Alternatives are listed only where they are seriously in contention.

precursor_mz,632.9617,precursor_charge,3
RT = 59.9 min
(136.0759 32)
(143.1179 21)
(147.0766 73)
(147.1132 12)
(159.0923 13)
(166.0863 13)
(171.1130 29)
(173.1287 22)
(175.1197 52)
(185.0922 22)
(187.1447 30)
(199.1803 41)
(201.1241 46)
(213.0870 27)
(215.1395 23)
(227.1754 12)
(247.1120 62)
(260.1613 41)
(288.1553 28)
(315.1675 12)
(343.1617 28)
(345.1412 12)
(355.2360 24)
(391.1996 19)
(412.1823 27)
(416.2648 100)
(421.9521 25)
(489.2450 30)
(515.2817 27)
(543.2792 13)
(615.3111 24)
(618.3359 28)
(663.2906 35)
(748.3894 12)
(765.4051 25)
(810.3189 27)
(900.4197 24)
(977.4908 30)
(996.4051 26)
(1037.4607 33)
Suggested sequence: AC(cam)KETQSDPDFC(cam)IVAR
Confidence: fairly confident
Close rivals: none in contention
Modified residues: carbamidomethylation on C2 and carbamidomethylation on C12
Precursor error: +6.7 ppm
Cleavages seen: 4 of 15
Source protein: phosphoenolpyruvate mutase (NEMVEDRAFT_v1g189422, A7SG07)
Position in protein: 131-146
Organism: Nematostella vectensis
Observed mass: 1895.863 Da
Stretches of unproven order: A1-D8, P9-D10, C12-A15
Fragment ions:
175.1197 y1
489.2450 y8^2+
618.3359 y5
765.4051 y6
977.4908 y8

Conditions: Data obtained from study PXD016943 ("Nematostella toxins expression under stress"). Organism of origin: Nematostella vectensis. Sample conditions: material: whole polyps (3 females pooled); strain: North Carolina population; treatment: control (20 °C, normal conditions). The proteins underwent trypsin digestion. Instrument: Q Exactive; fragmentation: HCD.